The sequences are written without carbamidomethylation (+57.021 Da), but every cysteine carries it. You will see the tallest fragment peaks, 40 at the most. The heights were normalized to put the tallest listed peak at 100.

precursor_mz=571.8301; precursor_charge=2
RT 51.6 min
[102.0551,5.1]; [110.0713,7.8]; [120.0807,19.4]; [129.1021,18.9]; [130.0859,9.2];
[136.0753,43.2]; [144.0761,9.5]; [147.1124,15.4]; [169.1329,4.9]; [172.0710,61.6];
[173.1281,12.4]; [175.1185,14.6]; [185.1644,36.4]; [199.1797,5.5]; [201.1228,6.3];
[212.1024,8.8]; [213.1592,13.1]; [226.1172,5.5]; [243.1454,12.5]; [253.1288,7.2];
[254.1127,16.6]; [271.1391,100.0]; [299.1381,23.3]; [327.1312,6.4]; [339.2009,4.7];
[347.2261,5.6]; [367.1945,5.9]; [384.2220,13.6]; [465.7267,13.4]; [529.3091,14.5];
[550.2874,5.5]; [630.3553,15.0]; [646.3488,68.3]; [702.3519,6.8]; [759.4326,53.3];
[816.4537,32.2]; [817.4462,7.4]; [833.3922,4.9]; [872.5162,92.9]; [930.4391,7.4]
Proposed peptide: NGVLIGNQSLK - firm
PTMs: none
Chemical formula: C49H87N15O16
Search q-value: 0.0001
Measured neutral mass: 1141.646 Da
Stretches of unproven order: N1-G2, G6-Q8, S9-L10
Ion assignments:
- y1, 147.1124
- y3, 347.2261
- y6, 646.3488
- y7, 759.4326
- y8, 872.5162
- b2, 172.0710
- b3, 271.1391
- b4, 384.2220
- y1-H2O, 129.1021
- y1-NH3, 130.0859
- b3-H2O, 253.1288
- b3-NH3, 254.1127
- b4-NH3, 367.1945
- a2, 144.0761
- a3, 243.1454
- internal SL-CO, 173.1281
- internal VL-CO, 185.1644
- internal SL, 201.1228
- internal VL, 213.1592

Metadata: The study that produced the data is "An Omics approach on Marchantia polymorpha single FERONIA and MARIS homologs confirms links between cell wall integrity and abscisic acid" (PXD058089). Taxon: Marchantia polymorpha. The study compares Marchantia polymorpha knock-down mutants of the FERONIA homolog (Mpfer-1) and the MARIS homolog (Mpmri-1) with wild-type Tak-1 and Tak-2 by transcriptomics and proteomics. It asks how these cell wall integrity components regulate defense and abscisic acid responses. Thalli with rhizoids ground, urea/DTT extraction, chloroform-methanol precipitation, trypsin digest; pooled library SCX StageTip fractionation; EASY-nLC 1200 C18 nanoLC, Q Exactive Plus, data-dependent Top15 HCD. Experimental condition: run type: fraction series; material: thallus with rhizoids; pooled conditions: Tak-1, Tak-2, Mpfer-1, Mpmri-1; extract: strong cation exchange fractionation; fraction: SCX fraction 7. Enzyme used for proteolysis: trypsin. Measured on Q Exactive Plus (HCD).